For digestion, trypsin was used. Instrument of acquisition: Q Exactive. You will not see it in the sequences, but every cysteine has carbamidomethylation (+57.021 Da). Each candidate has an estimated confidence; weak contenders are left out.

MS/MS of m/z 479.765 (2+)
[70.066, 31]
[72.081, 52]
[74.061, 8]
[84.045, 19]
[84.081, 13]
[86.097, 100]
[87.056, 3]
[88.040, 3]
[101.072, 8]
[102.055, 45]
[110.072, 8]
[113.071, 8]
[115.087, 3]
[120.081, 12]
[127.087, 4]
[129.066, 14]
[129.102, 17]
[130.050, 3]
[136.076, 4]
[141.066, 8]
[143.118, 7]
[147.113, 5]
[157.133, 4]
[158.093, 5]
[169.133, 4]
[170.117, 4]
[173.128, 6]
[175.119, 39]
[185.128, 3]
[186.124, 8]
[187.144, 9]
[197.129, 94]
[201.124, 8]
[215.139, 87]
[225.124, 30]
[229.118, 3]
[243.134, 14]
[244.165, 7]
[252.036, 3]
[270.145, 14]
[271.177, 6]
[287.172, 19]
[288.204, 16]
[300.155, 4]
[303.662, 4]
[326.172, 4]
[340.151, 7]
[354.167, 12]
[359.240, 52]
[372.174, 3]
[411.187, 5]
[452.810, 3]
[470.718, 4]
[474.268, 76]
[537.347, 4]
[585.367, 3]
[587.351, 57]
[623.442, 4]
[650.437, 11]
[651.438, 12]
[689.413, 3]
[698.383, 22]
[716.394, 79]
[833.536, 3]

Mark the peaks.
y1+ at 175.12, y2+ at 288.20, y3+ at 359.24, y4+ at 474.27, y5+ at 587.35, y6+ at 716.39, b2+ at 243.13, b3+ at 372.17, y1-NH3+ at 158.09, y2-NH3+ at 271.18, y6-H2O+ at 698.38, b2-H2O+ at 225.12, b3-H2O+ at 354.17, a1+ at 102.06, a2+ at 215.14, internal AL-CO at 157.13, internal AL at 185.13, internal LD-CO at 201.12, internal LD at 229.12, internal LDA at 300.16, imm. E-H2O at 84.05, imm. L/I at 86.10, imm. D at 88.04

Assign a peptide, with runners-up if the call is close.
EIELDALR
Reliability: secure

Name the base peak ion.
The m/z 86.097 peak is imm. L/I, meaning the immonium ion of leucine or isoleucine.

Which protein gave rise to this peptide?
Sec-independent protein translocase protein TatB (tatB, A0AA88Z8I8, Burkholderia cepacia), residues 53 to 60; it is shared, with other genes numbering 1.